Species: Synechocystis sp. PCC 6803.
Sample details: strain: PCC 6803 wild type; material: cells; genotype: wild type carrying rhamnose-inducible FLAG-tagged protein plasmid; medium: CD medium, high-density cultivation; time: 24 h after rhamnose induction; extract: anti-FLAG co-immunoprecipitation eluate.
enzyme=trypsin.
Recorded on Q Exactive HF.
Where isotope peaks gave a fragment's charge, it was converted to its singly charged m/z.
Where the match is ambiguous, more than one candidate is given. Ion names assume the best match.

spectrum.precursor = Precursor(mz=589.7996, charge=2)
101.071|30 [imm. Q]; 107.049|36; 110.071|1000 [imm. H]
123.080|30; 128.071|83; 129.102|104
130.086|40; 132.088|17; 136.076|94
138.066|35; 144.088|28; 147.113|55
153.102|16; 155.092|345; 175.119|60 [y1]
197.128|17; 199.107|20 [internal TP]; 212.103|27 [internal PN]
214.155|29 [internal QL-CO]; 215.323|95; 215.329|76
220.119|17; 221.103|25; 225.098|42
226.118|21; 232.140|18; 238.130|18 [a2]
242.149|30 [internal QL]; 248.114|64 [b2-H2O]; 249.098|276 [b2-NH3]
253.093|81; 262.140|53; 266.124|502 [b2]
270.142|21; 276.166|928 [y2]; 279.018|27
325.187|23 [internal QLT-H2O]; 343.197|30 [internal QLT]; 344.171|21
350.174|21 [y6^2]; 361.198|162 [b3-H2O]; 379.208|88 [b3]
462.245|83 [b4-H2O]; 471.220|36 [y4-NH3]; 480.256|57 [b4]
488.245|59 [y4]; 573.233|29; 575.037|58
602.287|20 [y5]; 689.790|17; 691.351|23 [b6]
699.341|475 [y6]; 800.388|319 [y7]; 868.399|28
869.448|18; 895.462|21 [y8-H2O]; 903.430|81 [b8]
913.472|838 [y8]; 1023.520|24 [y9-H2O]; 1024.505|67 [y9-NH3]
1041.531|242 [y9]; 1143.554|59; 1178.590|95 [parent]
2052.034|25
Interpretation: HQLTPNPDTR (0.99)
Modified residues: none
Chemical formula: C49H79N17O17
Calculated mass: 1177.5840 Da
Mass error: +0.6 ppm
Cleavages seen: 8 of 9
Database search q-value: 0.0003
From protein: Slr0489 protein (slr0489, Q55180)
Location: 126-135
Taxon: Synechocystis sp.
Precursor neutral mass: 1177.585 Da